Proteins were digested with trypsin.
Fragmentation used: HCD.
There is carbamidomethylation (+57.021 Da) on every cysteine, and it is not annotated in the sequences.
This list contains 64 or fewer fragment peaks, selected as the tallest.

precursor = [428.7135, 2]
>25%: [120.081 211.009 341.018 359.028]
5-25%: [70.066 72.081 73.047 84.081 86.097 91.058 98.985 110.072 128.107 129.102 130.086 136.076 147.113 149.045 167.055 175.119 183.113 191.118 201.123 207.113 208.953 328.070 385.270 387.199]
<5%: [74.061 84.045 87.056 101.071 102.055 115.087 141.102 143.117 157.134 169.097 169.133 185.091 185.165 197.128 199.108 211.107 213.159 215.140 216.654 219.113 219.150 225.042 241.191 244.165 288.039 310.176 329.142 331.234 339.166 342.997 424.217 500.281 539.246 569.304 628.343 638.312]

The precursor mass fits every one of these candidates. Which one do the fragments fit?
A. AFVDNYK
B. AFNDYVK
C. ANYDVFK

Option A: AFVDNYK. Matched b and y ions stand at 6 for A, 3 for B and 1 for C.

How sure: firm, 98%
What each peak is: 72.081 (immonium V); 84.081 (immonium K-NH3); 87.056 (immonium N); 120.081 (immonium F); 129.102 (y1-H2O); 130.086 (y1-NH3); 136.076 (immonium Y); 147.113 (y1); 191.118 (a2); 219.113 (b2); 310.176 (y2); 424.217 (y3); 539.246 (y4); 638.312 (y5)